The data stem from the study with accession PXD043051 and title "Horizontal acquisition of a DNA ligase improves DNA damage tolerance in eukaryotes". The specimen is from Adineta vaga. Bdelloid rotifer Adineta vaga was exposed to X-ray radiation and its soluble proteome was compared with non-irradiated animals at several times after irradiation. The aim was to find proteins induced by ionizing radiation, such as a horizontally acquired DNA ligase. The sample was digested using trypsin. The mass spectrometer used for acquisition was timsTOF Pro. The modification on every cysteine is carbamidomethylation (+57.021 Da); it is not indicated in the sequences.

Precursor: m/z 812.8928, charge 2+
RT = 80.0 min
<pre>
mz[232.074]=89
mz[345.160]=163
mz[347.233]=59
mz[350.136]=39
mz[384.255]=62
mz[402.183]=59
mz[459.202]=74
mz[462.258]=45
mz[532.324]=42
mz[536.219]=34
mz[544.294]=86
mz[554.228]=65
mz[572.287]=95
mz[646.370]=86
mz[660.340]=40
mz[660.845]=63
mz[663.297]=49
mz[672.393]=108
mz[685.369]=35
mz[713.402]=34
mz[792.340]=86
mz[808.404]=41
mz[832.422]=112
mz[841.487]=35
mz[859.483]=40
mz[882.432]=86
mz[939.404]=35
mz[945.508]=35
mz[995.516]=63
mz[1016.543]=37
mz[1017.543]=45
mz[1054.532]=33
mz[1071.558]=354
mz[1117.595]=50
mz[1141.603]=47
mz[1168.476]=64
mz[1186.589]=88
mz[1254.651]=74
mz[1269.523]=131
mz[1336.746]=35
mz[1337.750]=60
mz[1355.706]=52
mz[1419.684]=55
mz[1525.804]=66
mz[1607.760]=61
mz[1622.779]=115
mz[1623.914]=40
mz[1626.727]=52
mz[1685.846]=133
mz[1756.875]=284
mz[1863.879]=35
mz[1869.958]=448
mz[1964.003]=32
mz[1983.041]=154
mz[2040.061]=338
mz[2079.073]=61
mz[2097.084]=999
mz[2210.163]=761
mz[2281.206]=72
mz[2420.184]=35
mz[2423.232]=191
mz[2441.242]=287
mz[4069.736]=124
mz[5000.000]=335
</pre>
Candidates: {"GFSFDPDNVNFPLR": "90%"}
Calculated monoisotopic mass: 1623.7682 Da
Explained intensity: 10%
Cleavages seen: 5 of 13
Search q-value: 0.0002
Precursor neutral mass: 1623.771 Da
Annotated peaks: y4 532.324, b5-18 536.219, b5 554.228, y5 646.370, y7 859.483, y9-17 1054.532, y9 1071.558, y10 1186.589